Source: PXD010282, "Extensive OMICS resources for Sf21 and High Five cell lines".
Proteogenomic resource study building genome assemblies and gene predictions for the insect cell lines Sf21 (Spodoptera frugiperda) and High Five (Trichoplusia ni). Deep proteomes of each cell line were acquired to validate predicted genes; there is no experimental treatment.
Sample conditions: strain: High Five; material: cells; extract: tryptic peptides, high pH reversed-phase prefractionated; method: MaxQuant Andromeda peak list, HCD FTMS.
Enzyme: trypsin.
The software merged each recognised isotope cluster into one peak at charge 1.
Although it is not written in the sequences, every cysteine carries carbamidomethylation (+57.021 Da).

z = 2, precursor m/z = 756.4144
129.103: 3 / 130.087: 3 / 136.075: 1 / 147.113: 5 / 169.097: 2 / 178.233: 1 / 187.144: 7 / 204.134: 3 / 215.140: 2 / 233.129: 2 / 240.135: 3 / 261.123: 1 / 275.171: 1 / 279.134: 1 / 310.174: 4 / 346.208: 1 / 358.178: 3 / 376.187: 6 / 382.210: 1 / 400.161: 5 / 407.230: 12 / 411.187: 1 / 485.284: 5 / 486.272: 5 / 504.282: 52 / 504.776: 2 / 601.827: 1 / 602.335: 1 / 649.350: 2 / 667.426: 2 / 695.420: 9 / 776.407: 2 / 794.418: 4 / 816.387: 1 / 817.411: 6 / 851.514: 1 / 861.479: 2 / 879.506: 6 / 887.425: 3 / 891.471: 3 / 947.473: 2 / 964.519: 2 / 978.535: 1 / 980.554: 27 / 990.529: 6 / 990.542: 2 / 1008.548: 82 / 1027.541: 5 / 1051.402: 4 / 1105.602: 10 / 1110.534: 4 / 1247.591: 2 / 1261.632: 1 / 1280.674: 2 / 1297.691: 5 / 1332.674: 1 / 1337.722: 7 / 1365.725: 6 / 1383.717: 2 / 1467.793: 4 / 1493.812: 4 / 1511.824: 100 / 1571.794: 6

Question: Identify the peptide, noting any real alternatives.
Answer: TLGGRPLPSEPPYK
Probability correct: 0.99

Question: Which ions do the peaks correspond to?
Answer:
ion	m/z
y1 +K	147.113
y2 +Y	310.174
y3 +P	407.230
y4 +P	504.282
y7 +PSE	817.411
y9 +PL	1027.541
y12 +GGR	1297.691
y12++	649.350
b2 +TL	215.140
b5 +GGR	485.284
b7 +PL	695.420
b9 +PS	879.506
b10 +E	1008.548
b10++	504.776
b11 +P	1105.602
b12++ +P	601.827
b13 +Y	1365.725
y1-H2O	129.103
y1-NH3	130.087
y4-H2O	486.272
y12-NH3	1280.674
b10-H2O	990.542
a2	187.144
a7	667.426
a9	851.514
a10	980.554
a13	1337.722
precursor	1511.824
int(PY-CO)	233.129
int(PY)	261.123
int(PPY)	358.178
int(PSEP)	411.187
imm Y	136.075
b12++ isotope	602.335

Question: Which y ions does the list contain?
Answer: y1, y2, y3, y4, y7, y9 and y12.

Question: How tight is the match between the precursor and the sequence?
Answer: Error in ppm: -0.1 (calculated m/z 756.4145).

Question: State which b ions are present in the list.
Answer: b2, b5, b7, b9, b10, b11, b12 and b13.